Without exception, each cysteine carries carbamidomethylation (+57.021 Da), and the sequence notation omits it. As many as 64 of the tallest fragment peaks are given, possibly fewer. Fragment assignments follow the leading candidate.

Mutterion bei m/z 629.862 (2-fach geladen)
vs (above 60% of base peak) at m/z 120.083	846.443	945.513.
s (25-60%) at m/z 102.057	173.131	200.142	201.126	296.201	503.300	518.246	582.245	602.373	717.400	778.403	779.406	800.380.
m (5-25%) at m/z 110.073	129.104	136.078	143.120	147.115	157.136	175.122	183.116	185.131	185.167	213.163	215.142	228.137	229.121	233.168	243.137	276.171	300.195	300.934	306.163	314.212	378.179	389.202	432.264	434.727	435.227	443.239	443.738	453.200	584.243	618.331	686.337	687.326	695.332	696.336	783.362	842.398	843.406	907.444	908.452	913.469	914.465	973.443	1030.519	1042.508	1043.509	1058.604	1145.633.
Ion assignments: imm(E) at 102.057, a2 at 173.131, y1 at 175.122, b2-H2O at 183.116, b2 at 201.126, int. VAG at 228.137, y2 at 276.171, b3-H2O at 296.201, int. SIV at 300.195, b3 at 314.212, y4 at 432.264, y5 at 503.300, y6 at 602.373, y7 at 717.400, y8 at 846.443, y9 at 945.513, y10 at 1058.604, y11 at 1145.633
Proposed peptide: ISIVEDVAGVTR, probability 0.99
Modified residues: none | Calculated monoisotopic mass: 1257.6929 Da | Explained intensity: 43% | Bond coverage: 10 of 11 | Protein match: GTPase Der (der, A0A1D2JX04) | Residues: 28-39 | Stretches of unproven order: G9-V10

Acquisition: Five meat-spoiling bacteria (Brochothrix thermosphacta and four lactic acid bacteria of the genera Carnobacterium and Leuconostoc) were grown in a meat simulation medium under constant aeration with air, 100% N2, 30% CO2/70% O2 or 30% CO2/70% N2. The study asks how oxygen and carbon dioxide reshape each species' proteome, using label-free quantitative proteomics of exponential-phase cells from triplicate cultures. Sample conditions: material: bacterial cells; medium: meat simulation medium; time: exponential growth phase. The digest was prepared with trypsin. Tandem mass spectra were obtained on Q Exactive HF-X by means of HCD fragmentation.